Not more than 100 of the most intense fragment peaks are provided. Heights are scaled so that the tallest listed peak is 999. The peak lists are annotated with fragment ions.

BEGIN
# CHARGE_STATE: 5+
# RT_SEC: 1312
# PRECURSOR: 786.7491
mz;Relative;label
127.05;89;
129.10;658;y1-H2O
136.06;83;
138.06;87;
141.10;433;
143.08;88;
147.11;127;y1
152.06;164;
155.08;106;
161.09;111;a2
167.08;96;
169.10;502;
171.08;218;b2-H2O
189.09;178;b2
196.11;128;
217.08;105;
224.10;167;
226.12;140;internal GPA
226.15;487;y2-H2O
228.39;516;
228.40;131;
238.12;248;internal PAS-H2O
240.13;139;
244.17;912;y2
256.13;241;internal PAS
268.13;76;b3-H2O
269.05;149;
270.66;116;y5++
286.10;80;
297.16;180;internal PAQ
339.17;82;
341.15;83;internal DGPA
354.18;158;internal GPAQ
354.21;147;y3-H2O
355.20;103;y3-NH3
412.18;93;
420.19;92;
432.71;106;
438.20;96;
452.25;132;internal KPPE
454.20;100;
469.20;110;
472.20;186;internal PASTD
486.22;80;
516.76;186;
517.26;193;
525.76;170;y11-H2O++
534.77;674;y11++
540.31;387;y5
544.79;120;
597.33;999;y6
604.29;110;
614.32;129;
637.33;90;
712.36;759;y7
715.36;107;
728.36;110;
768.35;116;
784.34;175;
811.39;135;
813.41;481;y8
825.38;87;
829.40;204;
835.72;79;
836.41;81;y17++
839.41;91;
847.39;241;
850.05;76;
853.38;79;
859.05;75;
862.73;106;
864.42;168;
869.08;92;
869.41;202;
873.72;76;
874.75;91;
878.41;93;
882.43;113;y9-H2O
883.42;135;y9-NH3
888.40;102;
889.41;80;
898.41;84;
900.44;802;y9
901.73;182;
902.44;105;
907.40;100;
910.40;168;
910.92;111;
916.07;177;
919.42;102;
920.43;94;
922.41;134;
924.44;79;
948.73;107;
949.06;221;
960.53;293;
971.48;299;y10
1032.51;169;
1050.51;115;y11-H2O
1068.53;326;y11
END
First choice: TSPST[Phospho]PKPPEKPS[Phospho]SS[Phospho]PSTPQKSDTATPASTDGPAQPK
Probability correct: 15%
Close rivals: TS[Phospho]PST[Phospho]PKPPEKPS[Phospho]SSPSTPQKSDTATPASTDGPAQPK - 10%; TS[Phospho]PS[Phospho]T[Phospho]PKPPEKPSSSPSTPQKSDTATPASTDGPAQPK - 10%; TSPS[Phospho]T[Phospho]PKPPEKPSSS[Phospho]PSTPQKSDTATPASTDGPAQPK - 5%
Positional isomers that this scan does not fully resolve.

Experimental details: Species listed for the study: Spodoptera frugiperda and Trichoplusia ni. Experimental condition: strain: Sf9; material: whole cell lysate; medium: IPL-41 medium without additives; time: 4 days; extract: tryptic glycopeptides, IP-HILIC enriched; fraction: IP-HILIC fraction 37. The peptides result from digestion with trypsin. Tandem mass spectra were obtained on Orbitrap Exploris 480.